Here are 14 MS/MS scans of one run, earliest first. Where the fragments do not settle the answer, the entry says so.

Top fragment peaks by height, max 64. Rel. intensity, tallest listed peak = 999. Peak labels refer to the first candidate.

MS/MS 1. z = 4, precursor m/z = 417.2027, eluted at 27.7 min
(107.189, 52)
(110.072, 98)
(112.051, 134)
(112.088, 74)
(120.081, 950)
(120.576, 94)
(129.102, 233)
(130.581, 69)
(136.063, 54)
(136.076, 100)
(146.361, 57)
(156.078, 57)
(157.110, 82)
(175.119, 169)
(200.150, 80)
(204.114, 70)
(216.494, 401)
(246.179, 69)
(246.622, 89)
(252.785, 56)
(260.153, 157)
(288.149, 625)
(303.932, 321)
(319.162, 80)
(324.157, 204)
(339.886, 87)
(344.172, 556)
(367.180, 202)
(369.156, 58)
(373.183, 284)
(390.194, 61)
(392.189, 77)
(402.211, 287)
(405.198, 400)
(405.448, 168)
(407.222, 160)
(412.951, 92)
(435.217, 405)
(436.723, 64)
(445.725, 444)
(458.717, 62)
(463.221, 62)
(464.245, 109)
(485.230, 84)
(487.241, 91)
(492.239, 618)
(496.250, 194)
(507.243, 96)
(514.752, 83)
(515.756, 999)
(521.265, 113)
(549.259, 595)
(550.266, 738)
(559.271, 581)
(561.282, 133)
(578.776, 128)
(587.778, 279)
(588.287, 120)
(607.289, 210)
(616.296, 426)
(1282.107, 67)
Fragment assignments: R-NH3 immonium = 112.09 | F immonium = 120.08 | b2-NH3(2+) = 136.06 | y1 = 175.12 | b4(2+) = 246.62 | a2 = 260.15 | b2 = 288.15 | y10(3+) = 344.17 | y11(3+) = 373.18 | y12(3+) = 392.19 | y7(2+) = 402.21 | a3 = 407.22 | b3 = 435.22 | y8-H2O(2+) = 436.72 | y8(2+) = 445.73 | y4 = 463.22 | a4 = 464.25 | y9(2+) = 487.24 | b4 = 492.24 | y10-NH3(2+) = 507.24 | y10(2+) = 515.76 | a5 = 521.27 | b5 = 549.26 | y11-H2O(2+) = 550.27 | y11(2+) = 559.27 | y12-H2O(2+) = 578.78 | y12(2+) = 587.78 | y13-H2O(2+) = 607.29 | y13(2+) = 616.30
Possible identities:
#1 RMFGGSGT[Dehydrated]SSRPSSNR | 70%
#2 RMFGGS[Dehydrated]GTSSRPSSNR | 5%
The fragments leave the site open.

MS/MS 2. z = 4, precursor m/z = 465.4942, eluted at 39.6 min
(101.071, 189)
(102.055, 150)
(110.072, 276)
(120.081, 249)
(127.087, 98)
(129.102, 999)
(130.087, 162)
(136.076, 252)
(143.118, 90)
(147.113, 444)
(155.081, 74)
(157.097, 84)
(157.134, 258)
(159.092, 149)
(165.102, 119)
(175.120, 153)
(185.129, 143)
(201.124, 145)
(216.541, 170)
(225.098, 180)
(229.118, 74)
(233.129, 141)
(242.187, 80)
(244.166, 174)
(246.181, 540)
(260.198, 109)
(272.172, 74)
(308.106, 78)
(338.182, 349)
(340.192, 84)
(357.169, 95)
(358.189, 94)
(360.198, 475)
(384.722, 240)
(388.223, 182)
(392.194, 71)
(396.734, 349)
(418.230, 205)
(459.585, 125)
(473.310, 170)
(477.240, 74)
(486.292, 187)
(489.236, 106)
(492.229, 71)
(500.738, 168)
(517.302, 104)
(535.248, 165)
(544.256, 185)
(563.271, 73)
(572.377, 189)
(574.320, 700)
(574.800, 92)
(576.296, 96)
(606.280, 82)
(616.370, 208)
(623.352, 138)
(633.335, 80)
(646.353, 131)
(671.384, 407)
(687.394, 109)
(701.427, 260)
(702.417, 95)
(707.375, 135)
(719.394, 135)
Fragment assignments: E immonium = 102.06 | b2(2+) = 129.10 | y1-NH3 = 130.09 | y1 = 147.11 | y2 = 246.18 | y4 = 473.31 | b10-NH3(2+) = 492.23 | b10(2+) = 500.74 | b11-H2O(2+) = 535.25 | b11(2+) = 544.26 | y5 = 572.38 | y6 = 701.43
Possible identities:
#1 KKSPSEN[Deamidated]GGNSAEVLNVK | 75%
#2 KKSPSENGGN[Deamidated]SAEVLNVK | 10%
The fragments leave the site open.

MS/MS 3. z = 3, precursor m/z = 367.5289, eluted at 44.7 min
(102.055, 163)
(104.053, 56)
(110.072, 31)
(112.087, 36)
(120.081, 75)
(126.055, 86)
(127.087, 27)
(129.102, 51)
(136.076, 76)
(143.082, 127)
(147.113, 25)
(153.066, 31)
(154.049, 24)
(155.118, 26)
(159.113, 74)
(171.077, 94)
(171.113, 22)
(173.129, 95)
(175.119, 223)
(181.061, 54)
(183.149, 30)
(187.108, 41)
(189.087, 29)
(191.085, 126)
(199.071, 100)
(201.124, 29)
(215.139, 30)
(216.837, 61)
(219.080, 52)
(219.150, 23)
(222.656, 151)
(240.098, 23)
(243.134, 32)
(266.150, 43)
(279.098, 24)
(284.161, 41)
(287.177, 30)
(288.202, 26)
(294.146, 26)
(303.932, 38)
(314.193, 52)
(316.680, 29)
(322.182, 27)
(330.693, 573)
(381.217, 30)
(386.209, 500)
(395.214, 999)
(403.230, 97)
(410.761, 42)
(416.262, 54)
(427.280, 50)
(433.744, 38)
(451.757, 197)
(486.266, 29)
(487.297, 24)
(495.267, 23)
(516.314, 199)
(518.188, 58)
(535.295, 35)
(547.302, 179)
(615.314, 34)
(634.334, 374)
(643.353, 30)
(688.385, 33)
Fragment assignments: a1 = 102.06 | R-NH3 immonium = 112.09 | a2 = 171.08 | y1 = 175.12 | b2-H2O = 181.06 | b2 = 199.07 | int(IE-CO) = 215.14 | y3(2+) = 222.66 | int(IE) = 243.13 | a3 = 284.16 | y4(2+) = 287.18 | b3-H2O = 294.15 | y2-NH3 = 314.19 | y5-NH3(2+) = 322.18 | y5(2+) = 330.69 | y6-H2O(2+) = 386.21 | y6(2+) = 395.21 | y3-NH3 = 427.28 | y7(2+) = 451.76 | y8(2+) = 486.27 | y5-NH3 = 643.35
Possible identities:
#1 ES[Dehydrated]IESEIRR | 70%
#2 E[Dehydrated]SIESEIRR | 20%
The fragments leave the site open.

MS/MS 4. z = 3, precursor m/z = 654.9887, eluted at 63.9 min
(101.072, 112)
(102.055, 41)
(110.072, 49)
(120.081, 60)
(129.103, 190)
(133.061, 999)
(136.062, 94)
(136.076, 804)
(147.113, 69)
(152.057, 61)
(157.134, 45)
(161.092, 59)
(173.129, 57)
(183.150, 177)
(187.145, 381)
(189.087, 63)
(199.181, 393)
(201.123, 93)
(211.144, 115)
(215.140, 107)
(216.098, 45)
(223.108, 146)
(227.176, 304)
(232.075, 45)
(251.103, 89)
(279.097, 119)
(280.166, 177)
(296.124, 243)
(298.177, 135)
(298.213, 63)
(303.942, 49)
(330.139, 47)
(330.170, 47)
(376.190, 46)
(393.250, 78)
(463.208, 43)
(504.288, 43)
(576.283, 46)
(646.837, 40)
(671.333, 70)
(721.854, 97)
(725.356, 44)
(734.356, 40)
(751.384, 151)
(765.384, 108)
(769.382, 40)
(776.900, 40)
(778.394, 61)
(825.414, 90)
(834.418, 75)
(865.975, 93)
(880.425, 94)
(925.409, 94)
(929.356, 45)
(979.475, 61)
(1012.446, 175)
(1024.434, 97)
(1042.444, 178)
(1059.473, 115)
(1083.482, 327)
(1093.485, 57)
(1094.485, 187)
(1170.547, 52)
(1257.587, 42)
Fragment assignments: E immonium = 102.06 | H immonium = 110.07 | y1 = 133.06 | Y immonium = 136.08 | a2 = 161.09 | b2 = 189.09 | y2-NH3 = 279.10 | int(PLS-H2O) = 280.17 | y2 = 296.12 | int(PLS) = 298.18 | b14-H2O(2+) = 725.36 | b14(2+) = 734.36 | b16-H2O(2+) = 825.41 | b16(2+) = 834.42 | b9 = 929.36 | b10-H2O = 1024.43 | b10 = 1042.44 | b11 = 1170.55
Possible identities:
#1 TSEANHDSSLKPLSISYN | 90%

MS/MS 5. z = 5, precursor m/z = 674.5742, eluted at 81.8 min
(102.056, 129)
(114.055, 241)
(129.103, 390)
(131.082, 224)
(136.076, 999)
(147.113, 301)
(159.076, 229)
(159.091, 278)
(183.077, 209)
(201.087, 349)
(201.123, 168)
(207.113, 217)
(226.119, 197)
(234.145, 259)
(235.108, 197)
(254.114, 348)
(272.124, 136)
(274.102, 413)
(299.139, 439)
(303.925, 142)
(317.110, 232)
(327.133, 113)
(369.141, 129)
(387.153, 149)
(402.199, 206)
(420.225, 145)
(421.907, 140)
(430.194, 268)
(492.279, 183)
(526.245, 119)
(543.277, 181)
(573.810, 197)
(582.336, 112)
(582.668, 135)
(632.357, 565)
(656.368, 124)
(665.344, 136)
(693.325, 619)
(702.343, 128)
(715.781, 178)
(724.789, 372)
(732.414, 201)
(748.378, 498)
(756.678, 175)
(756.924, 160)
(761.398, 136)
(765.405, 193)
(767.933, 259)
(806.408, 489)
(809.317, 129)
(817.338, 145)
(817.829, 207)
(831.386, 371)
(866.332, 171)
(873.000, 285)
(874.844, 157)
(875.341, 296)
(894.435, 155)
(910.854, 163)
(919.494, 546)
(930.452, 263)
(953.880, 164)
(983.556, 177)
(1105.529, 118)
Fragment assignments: E immonium = 102.06 | Y immonium = 136.08 | a2 = 299.14 | b2 = 327.13 | y11(3+) = 421.91 | y16(3+) = 582.34 | y16(3+) M+1 = 582.67 | y11(2+) = 632.36 | y13(2+) = 732.41 | y14(2+) = 767.93 | y16(2+) = 873.00
Possible identities:
#1 YYQAILEENKEKLPLAISPVARPQGHVFR at M+2 | 55%

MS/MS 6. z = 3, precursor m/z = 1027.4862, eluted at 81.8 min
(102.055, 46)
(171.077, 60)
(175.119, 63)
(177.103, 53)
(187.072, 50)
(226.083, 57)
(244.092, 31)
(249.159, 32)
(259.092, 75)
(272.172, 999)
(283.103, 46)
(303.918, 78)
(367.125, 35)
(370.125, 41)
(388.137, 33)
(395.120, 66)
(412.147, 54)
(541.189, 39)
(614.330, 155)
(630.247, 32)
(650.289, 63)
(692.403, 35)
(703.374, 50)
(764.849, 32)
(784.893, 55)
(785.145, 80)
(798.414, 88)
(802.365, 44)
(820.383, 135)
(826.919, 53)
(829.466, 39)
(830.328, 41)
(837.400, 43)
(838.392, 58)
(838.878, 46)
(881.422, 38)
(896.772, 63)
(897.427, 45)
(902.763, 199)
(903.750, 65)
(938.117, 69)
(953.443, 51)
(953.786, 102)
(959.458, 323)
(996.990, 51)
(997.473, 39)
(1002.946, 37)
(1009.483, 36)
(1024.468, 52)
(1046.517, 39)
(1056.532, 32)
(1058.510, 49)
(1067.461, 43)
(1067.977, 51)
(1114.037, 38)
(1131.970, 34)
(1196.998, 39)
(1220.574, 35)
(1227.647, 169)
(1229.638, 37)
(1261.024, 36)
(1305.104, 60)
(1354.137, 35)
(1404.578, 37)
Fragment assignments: y1 = 175.12 | a2 = 177.10 | y11(2+) = 614.33 | y6 = 692.40 | y15(2+) = 798.41 | y16(2+) = 826.92 | y7 = 829.47 | y29(3+) = 959.46 | b11 = 1024.47 | y22(2+) = 1114.04 | y11 = 1227.65 | y26(2+) = 1305.10
Possible identities:
#1 GFP[Oxidation]GPP[Oxidation]GPDGLP[Oxidation]GSM[Oxidation]GPP[Oxidation]GTPSVDHGFLVTR | 35%

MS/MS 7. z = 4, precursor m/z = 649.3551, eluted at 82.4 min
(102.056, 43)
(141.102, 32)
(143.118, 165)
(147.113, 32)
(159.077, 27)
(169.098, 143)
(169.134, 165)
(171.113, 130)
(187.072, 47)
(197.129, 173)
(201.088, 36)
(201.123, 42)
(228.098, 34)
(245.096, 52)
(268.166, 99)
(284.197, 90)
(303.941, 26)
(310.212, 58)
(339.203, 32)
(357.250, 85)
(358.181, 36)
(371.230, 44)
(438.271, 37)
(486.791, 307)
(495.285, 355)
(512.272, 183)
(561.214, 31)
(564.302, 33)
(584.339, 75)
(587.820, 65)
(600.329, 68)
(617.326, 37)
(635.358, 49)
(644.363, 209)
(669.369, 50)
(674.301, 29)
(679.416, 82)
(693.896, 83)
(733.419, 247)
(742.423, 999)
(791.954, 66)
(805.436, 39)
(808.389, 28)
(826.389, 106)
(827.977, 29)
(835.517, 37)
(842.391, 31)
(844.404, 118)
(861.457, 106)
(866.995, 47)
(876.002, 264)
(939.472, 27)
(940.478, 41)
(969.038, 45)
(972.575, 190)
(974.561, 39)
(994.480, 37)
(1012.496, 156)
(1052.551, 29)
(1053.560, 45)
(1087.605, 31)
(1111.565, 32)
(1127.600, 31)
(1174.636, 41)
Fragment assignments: E immonium = 102.06 | int(PA-CO) = 141.10 | a2 = 143.12 | y1 = 147.11 | int(SA) = 159.08 | int(PA) = 169.10 | int(VP-CO) = 169.13 | b2 = 171.11 | int(EG) = 187.07 | int(VP) = 197.13 | int(AE) = 201.09 | int(LS) = 201.12 | int(PAV) = 268.17 | b3 = 284.20 | int(PVL) = 310.21 | int(QPL) = 339.20 | y3 = 357.25 | b4 = 371.23 | y8(2+) = 486.79 | y13(3+) = 495.29 | int(PVLSN[Deamidated]) = 512.27 | y16(3+) = 584.34 | y10(2+) = 587.82 | y11-H2O(2+) = 635.36 | y11(2+) = 644.36 | y6 = 679.42 | y12(2+) = 693.90 | y13-H2O(2+) = 733.42 | y13(2+) = 742.42 | y14(2+) = 791.95 | b9-H2O = 826.39 | y7 = 835.52 | b9 = 844.40 | y16-H2O(2+) = 867.00 | y16(2+) = 876.00 | y18(2+) = 969.04 | y8 = 972.58 | b11-H2O = 994.48 | b11 = 1012.50 | y9 = 1087.61 | b12 = 1111.57 | y10 = 1174.64
Possible identities:
#1 GLLSSAEGEPAVPVLSN[Deamidated]HRPPQPLK | 99%

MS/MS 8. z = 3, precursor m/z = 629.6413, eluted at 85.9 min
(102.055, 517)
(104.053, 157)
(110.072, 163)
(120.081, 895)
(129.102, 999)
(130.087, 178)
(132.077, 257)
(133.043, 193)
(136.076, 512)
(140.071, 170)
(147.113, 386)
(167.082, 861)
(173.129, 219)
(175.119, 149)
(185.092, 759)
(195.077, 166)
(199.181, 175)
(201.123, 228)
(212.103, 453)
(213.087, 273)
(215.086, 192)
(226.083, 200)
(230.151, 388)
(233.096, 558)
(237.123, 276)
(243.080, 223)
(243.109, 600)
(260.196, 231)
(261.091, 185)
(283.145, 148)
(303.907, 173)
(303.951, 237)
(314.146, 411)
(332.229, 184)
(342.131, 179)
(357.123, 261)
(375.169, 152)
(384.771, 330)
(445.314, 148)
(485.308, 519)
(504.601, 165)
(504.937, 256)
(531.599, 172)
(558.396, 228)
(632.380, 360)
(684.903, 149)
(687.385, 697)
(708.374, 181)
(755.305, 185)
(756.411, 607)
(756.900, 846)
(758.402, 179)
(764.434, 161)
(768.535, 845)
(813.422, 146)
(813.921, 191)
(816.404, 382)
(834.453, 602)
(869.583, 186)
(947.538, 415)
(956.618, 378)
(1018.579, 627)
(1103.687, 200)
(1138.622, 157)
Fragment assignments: a1 = 102.06 | M immonium = 104.05 | F immonium = 120.08 | y1-H2O = 129.10 | y1-NH3 = 130.09 | Y immonium = 136.08 | y1 = 147.11 | a2 = 233.10 | b2-H2O = 243.08 | y2 = 260.20 | b2 = 261.09 | b3-H2O = 357.12 | y4 = 485.31 | y5 = 632.38 | y11(2+) = 708.37 | y12(2+) = 756.90 | y13(2+) = 813.92 | y8-H2O = 1018.58
Possible identities:
#1 EMNPN[Deamidated]YTEFKFPQIK | 50%
#2 EMNPNYTEFKFPQIK at M+1 | 25%
Deamidation and a 13C precursor both add about 1 Da.

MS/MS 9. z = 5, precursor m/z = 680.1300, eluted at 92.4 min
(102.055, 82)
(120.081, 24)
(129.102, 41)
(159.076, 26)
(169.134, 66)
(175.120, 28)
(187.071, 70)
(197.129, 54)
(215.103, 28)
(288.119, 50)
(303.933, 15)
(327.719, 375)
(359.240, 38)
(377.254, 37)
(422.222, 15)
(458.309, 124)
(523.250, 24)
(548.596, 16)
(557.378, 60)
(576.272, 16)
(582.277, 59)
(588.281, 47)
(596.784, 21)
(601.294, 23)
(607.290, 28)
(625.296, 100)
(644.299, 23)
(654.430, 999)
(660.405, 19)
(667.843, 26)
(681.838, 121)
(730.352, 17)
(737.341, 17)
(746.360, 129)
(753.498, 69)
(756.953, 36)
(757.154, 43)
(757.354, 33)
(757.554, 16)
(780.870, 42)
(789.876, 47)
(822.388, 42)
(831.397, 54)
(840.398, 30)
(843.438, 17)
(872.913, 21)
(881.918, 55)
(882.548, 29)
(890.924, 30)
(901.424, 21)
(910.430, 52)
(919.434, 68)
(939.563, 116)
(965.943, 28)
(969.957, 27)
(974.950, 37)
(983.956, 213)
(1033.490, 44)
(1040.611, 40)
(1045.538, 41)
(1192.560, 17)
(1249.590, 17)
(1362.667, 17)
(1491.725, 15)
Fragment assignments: nothing assigned
Possible identities: unassigned

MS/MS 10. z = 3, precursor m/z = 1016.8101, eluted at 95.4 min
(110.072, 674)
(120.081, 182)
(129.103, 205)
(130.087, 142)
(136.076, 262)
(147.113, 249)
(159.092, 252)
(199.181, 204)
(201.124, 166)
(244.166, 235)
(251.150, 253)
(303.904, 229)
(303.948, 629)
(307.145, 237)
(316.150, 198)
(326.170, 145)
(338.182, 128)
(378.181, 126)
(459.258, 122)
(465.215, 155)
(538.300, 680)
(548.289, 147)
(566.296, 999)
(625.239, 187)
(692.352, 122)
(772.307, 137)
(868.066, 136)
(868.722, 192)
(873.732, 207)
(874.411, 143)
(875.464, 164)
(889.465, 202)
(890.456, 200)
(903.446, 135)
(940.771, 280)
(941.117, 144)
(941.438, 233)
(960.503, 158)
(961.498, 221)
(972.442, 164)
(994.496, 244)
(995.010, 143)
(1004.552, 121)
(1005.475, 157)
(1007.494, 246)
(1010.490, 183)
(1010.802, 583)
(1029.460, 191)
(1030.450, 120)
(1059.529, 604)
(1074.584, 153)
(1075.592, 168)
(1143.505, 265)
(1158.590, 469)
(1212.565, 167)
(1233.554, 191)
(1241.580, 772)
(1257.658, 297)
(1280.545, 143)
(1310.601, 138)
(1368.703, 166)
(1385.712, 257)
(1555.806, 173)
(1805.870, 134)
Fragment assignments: H immonium = 110.07 | F immonium = 120.08 | y1-H2O = 129.10 | y1-NH3 = 130.09 | Y immonium = 136.08 | y1 = 147.11 | W immonium = 159.09 | a2 = 201.12 | int(LH) = 251.15 | y2 = 307.15 | b3 = 316.15 | int(PDL) = 326.17 | int(SLH) = 338.18 | y3 = 378.18 | y4 = 465.22 | a5 = 538.30 | b5-H2O = 548.29 | b5 = 566.30 | y5 = 625.24 | y6 = 772.31 | y8 = 972.44 | b9 = 1004.55 | parent-H2O(3+) = 1010.49 | parent-NH3(3+) = 1010.80 | y9 = 1029.46 | y10 = 1143.51 | y21(2+) = 1241.58 | y11 = 1280.55
Possible identities:
#1 LDSLHPDLIYNVSWNHNGSLFC[Carbamidomethyl]SAC[Carbamidomethyl]K at M+1 | 80%

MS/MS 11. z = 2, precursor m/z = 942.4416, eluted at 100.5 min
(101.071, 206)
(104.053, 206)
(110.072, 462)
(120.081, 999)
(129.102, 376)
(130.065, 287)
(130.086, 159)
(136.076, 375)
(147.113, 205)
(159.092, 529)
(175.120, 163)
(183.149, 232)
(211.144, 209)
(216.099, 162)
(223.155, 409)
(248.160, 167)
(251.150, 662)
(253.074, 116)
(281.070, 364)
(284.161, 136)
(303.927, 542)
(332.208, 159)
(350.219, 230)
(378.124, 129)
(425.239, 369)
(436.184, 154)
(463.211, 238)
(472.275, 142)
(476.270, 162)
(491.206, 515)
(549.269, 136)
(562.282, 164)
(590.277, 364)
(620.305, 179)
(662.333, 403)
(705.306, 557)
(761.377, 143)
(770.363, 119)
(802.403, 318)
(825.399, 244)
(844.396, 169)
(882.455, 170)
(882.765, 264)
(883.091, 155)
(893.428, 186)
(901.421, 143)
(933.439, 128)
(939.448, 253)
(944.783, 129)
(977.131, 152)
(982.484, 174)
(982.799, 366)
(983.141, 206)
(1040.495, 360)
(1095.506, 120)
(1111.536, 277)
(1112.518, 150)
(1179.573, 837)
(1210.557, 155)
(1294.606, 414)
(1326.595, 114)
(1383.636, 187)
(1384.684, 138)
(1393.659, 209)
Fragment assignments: H immonium = 110.07 | F immonium = 120.08 | y1-H2O = 129.10 | y1-NH3 = 130.09 | y1 = 147.11 | a2 = 253.07 | b2 = 281.07 | b3 = 378.12 | int(PLVD) = 425.24 | y3 = 436.18 | a4 = 463.21 | b4 = 491.21 | y4 = 549.27 | a5 = 562.28 | b5 = 590.28 | y5 = 620.31 | b6 = 705.31 | y14(2+) = 802.40 | parent-H2O(2+) = 933.44 | y10 = 1179.57 | y11 = 1294.61 | y12 = 1393.66
Possible identities:
#1 C[Pyro-carbamidomethyl]HPLVDPESFVALC[Carbamidomethyl]EK | 75%

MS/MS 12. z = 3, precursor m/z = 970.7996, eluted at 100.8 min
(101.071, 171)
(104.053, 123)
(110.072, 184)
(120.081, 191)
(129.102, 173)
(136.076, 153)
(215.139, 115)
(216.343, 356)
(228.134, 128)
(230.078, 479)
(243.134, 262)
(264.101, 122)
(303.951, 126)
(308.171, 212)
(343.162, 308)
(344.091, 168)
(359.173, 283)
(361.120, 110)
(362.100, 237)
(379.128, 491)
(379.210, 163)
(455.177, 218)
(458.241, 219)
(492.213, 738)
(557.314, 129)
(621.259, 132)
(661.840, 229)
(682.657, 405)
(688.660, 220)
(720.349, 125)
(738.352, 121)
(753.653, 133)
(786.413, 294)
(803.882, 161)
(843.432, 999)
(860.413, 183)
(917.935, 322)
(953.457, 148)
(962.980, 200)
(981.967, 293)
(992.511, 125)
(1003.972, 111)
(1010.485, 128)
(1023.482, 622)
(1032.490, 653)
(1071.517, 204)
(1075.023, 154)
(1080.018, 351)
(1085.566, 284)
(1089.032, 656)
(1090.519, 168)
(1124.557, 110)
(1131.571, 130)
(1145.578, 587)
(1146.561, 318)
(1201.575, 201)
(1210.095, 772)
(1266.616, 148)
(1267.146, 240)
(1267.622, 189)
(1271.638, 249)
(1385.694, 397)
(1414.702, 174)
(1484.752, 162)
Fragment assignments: Q immonium = 101.07 | M immonium = 104.05 | H immonium = 110.07 | int(TL) = 215.14 | int(NL) = 228.13 | int(N[Deamidated]N) = 230.08 | int(LE) = 243.13 | y2 = 264.10 | b3 = 308.17 | int(LN[Deamidated]N) = 343.16 | y3-H2O = 361.12 | y3-NH3 = 362.10 | y3 = 379.13 | b4 = 379.21 | y4 = 492.21 | y5 = 621.26 | b13(2+) = 738.35 | b14(2+) = 803.88 | b15(2+) = 860.41 | b16(2+) = 917.94 | b17(2+) = 981.97 | b9 = 992.51 | b18-H2O(2+) = 1023.48 | b18(2+) = 1032.49 | b19-H2O(2+) = 1080.02 | b19(2+) = 1089.03 | b20(2+) = 1145.58 | b21-NH3(2+) = 1201.58 | b21(2+) = 1210.10 | b22(2+) = 1266.62
Possible identities:
#1 VAHAKEENLSMHQMLDQTLLELN[Deamidated]NM | 65%
#2 VAHAKEENLSMHQMLDQTLLELNN[Deamidated]M | 25%
The fragments leave the site open.

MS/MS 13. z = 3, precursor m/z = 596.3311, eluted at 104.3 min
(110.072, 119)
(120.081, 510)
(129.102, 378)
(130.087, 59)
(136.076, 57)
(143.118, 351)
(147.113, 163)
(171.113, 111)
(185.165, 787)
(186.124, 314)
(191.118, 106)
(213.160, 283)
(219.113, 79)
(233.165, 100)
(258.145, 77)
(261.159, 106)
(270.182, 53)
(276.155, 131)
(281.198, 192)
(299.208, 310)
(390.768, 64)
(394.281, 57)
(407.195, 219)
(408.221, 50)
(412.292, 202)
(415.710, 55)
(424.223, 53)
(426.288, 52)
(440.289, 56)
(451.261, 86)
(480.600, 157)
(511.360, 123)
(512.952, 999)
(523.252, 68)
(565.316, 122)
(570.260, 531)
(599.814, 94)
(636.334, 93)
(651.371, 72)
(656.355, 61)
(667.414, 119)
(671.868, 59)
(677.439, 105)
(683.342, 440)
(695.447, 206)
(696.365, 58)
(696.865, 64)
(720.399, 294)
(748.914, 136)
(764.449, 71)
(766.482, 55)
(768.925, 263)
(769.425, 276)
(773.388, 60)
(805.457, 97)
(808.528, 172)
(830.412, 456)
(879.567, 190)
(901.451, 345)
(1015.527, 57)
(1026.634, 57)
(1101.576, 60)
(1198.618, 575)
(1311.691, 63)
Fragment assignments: F immonium = 120.08 | Y immonium = 136.08 | a2 = 191.12 | b2 = 219.11 | y6-NH3(2+) = 407.20 | y6(2+) = 415.71 | b13(2+) = 651.37 | y5 = 773.39 | y6 = 830.41 | y8 = 1015.53
Possible identities:
#1 AFVAGVLLGKGC[Carbamidomethyl]KYFR at M+1 | 20%
#2 IVISNNRPKQTVC[Carbamidomethyl]EK at M+1 | 5%
More than one sequence is compatible with the scan.

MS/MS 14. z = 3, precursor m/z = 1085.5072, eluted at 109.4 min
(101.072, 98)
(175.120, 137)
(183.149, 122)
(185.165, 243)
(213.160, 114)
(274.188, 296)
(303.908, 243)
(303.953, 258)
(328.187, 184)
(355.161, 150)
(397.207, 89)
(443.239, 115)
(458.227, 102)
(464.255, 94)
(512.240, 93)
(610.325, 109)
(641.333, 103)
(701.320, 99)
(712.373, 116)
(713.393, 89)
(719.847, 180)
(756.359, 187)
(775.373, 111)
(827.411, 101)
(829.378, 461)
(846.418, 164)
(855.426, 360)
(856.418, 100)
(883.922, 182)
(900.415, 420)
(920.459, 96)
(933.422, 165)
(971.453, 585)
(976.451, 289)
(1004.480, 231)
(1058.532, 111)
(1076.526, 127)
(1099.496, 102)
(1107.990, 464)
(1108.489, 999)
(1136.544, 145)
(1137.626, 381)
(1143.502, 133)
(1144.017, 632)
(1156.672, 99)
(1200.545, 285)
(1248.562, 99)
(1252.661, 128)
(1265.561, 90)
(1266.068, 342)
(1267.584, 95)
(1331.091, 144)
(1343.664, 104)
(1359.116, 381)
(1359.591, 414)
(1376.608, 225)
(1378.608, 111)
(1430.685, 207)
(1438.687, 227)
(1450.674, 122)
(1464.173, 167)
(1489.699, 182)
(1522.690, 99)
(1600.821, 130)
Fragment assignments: nothing assigned
Possible identities: no reliable match

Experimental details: The biological source of the sample is Mus musculus. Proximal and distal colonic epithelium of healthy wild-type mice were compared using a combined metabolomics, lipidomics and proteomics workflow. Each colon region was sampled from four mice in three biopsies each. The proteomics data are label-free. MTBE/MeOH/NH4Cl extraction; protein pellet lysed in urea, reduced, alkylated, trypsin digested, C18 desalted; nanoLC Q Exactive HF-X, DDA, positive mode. Sample details: genotype: wild type; health: healthy. The digesting enzyme was trypsin. Instrument = Q Exactive HF-X; fragmentation = HCD.